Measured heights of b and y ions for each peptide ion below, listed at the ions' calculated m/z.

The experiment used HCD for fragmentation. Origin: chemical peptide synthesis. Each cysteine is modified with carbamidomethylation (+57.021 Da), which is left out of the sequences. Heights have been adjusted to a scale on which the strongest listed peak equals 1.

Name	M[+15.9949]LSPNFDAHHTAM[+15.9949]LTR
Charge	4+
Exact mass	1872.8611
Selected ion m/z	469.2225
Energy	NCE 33
m/z | Abundance | Ion
---: | ---: | ---:
175.119 | 0.36 | y1
261.127 | 1.00 | b2
268.647 | 0.05 | y4++
276.167 | 0.40 | y2
304.165 | 0.06 | y5++
348.159 | 0.55 | b3
351.847 | 0.23 | y9+++
354.689 | 0.04 | y6++
389.251 | 0.67 | y3
390.189 | 0.12 | y10+++
423.219 | 0.57 | y7++
439.212 | 0.12 | y11+++
445.212 | 0.10 | b4
491.748 | 0.55 | y8++
509.577 | 0.45 | y13+++
515.227 | 0.06 | b9++
527.267 | 0.58 | y9++
533.575 | 0.02 | b14+++
536.286 | 0.50 | y4
538.588 | 0.09 | y14+++
559.254 | 0.26 | b5
567.257 | 0.08 | b15+++
576.283 | 0.17 | y15+++
583.756 | 0.02 | b10++
584.780 | 0.74 | y10++
607.323 | 0.33 | y5
658.314 | 0.44 | y11++
706.323 | 0.13 | b6
708.371 | 0.48 | y6
715.336 | 0.45 | y12++
763.862 | 0.11 | y13++
845.430 | 0.45 | y7
892.387 | 0.04 | b8
982.489 | 0.03 | y8

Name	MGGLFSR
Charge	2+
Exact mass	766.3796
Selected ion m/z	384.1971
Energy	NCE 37
m/z | Abundance | Ion
---: | ---: | ---:
175.119 | 0.39 | y1
189.069 | 0.17 | b2
246.091 | 0.12 | b3
262.151 | 0.12 | y2
409.219 | 0.27 | y3
522.303 | 0.07 | y4
579.325 | 0.24 | y5
636.346 | 1.00 | y6

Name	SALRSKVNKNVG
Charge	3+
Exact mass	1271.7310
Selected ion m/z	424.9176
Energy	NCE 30
m/z | Abundance | Ion
---: | ---: | ---:
159.076 | 0.45 | b2
175.108 | 0.24 | y2
289.151 | 0.04 | y3
315.682 | 0.05 | y6++
322.198 | 0.06 | b6++
371.732 | 0.31 | b7++
417.246 | 0.10 | y4
428.262 | 0.25 | b4
428.754 | 0.08 | b8++
492.801 | 0.59 | b9++
501.296 | 0.08 | y9++
515.294 | 0.06 | b5
531.289 | 0.36 | y5
549.823 | 1.00 | b10++
557.838 | 0.77 | y10++
593.357 | 0.24 | y11++
599.357 | 0.12 | b11++
630.357 | 0.13 | y6
643.389 | 0.54 | b6
856.500 | 0.06 | b8

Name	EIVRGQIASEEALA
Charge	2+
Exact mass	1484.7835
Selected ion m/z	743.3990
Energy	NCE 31
m/z | Abundance | Ion
---: | ---: | ---:
203.139 | 0.43 | y2
243.134 | 0.12 | b2
274.176 | 0.06 | y3
342.202 | 0.03 | b3
398.737 | 0.06 | b7++
403.219 | 0.03 | y4
434.256 | 0.20 | b8++
477.772 | 0.14 | b9++
498.303 | 0.10 | b4
542.293 | 0.35 | b10++
555.325 | 0.02 | b5
606.815 | 0.67 | b11++
642.333 | 0.18 | b12++
683.383 | 0.20 | b6
796.468 | 0.55 | b7
867.505 | 0.85 | b8
954.537 | 0.37 | b9
1083.579 | 0.42 | b10
1144.596 | 0.03 | y11
1212.622 | 0.38 | b11
1283.659 | 1.00 | b12

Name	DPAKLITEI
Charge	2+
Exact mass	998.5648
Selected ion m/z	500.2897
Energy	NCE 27
m/z | Abundance | Ion
---: | ---: | ---:
132.102 | 1.00 | y1
213.087 | 0.23 | b2
261.145 | 0.13 | y2
284.124 | 0.13 | b3
362.192 | 0.14 | y3
370.221 | 0.06 | b7++
412.219 | 0.11 | b4
434.742 | 0.08 | b8++
442.776 | 0.18 | y8++
525.303 | 0.25 | b5
638.387 | 0.46 | b6
716.455 | 0.14 | y6
739.435 | 0.39 | b7
787.492 | 0.21 | y7
868.477 | 0.80 | b8

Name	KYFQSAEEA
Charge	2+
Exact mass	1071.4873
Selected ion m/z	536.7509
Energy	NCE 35
m/z | Abundance | Ion
---: | ---: | ---:
219.098 | 0.44 | y2
284.150 | 0.11 | b4++
292.166 | 0.28 | b2
327.666 | 0.11 | b5++
348.140 | 0.11 | y3
567.293 | 0.28 | b4
654.325 | 0.44 | b5
725.362 | 0.67 | b6
854.404 | 1.00 | b7
983.447 | 0.22 | b8

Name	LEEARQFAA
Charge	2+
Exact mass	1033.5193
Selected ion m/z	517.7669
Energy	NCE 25
m/z | Abundance | Ion
---: | ---: | ---:
161.092 | 0.20 | y2
243.134 | 0.58 | b2
372.177 | 0.07 | b3
437.725 | 0.21 | b7++
473.243 | 0.40 | b8++
592.320 | 0.08 | y5
663.357 | 0.14 | y6
727.373 | 0.15 | b6
792.400 | 1.00 | y7
874.442 | 0.30 | b7
921.442 | 0.24 | y8

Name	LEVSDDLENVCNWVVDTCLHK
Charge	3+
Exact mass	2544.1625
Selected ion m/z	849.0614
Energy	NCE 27
m/z | Abundance | Ion
---: | ---: | ---:
147.113 | 0.04 | y1
243.134 | 1.00 | b2
284.172 | 0.05 | y2
342.202 | 0.16 | b3
429.234 | 0.04 | b4
436.718 | 0.03 | y7++
486.253 | 0.03 | y8++
544.261 | 0.03 | b5
557.286 | 0.04 | y4
658.334 | 0.11 | y5
659.288 | 0.08 | b6
716.329 | 0.07 | y11++
765.863 | 0.02 | y12++
773.361 | 0.27 | y6
822.885 | 0.17 | y13++
872.429 | 0.38 | y7
887.406 | 0.09 | y14++
901.415 | 0.05 | b8
943.948 | 0.08 | y15++
971.498 | 0.24 | y8
1001.461 | 0.14 | y16++
1058.975 | 0.16 | y17++
1102.491 | 0.45 | y18++
1152.025 | 0.42 | y19++
1157.577 | 0.08 | y9
1216.547 | 0.03 | y20++
1271.620 | 0.08 | y10
1431.651 | 0.14 | y11

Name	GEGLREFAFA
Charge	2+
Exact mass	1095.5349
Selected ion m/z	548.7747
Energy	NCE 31
m/z | Abundance | Ion
---: | ---: | ---:
187.071 | 0.10 | b2
237.123 | 0.48 | y2
244.093 | 0.02 | b3
308.160 | 0.02 | y3
395.198 | 0.02 | b7++
430.717 | 0.06 | b8++
455.229 | 0.02 | y4
504.251 | 0.02 | b9++
513.278 | 0.04 | b5
642.321 | 0.04 | b6
740.373 | 0.04 | y6
789.389 | 0.13 | b7
853.457 | 0.01 | y7
860.426 | 1.00 | b8
910.478 | 0.13 | y8
1007.495 | 0.11 | b9

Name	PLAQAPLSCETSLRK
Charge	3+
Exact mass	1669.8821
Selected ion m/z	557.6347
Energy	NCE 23
m/z | Abundance | Ion
---: | ---: | ---:
147.113 | 0.02 | y1
211.144 | 0.27 | b2
282.181 | 0.11 | b3
302.692 | 0.02 | y5++
410.240 | 0.04 | b4
447.229 | 0.06 | y7++
481.277 | 0.15 | b5
490.745 | 0.07 | y8++
578.330 | 0.04 | b6
595.814 | 0.28 | y10++
604.378 | 0.13 | y5
631.332 | 0.25 | y11++
691.414 | 0.05 | b7
695.361 | 0.18 | y12++
730.880 | 1.00 | y13++
733.420 | 0.08 | y6
762.896 | 0.02 | b14++
778.446 | 0.04 | b8
787.422 | 0.21 | y14++
893.451 | 0.06 | y7
980.483 | 0.08 | y8
1190.620 | 0.05 | y10

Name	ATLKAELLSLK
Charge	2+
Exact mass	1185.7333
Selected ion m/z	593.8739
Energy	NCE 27
m/z | Abundance | Ion
---: | ---: | ---:
147.113 | 0.29 | y1
173.092 | 0.12 | b2
260.197 | 0.13 | y2
347.229 | 0.22 | y3
414.271 | 0.04 | b4
420.763 | 0.04 | b8++
451.289 | 0.33 | y8++
460.313 | 0.07 | y4
464.279 | 0.03 | b9++
485.308 | 0.11 | b5
507.832 | 0.44 | y9++
558.355 | 0.32 | y10++
573.397 | 0.10 | y5
614.351 | 0.04 | b6
702.440 | 0.24 | y6
727.435 | 0.09 | b7
773.477 | 1.00 | y7
840.519 | 0.12 | b8
901.572 | 0.56 | y8
927.551 | 0.21 | b9
1014.656 | 0.24 | y9
1040.635 | 0.12 | b10

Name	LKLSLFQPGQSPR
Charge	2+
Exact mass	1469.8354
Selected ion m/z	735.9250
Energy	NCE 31
m/z | Abundance | Ion
---: | ---: | ---:
175.119 | 0.05 | y1
242.186 | 0.42 | b2
272.172 | 0.05 | y2
355.270 | 0.23 | b3
359.204 | 0.04 | y3
442.302 | 0.12 | b4
487.262 | 0.03 | y4
544.284 | 0.07 | y5
555.386 | 0.10 | b5
641.337 | 1.00 | y6
679.383 | 0.17 | y12++
702.455 | 0.06 | b6
769.395 | 0.43 | y7
830.513 | 0.11 | b7
916.464 | 0.71 | y8
1029.548 | 0.27 | y9
1116.580 | 0.85 | y10
1229.664 | 0.82 | y11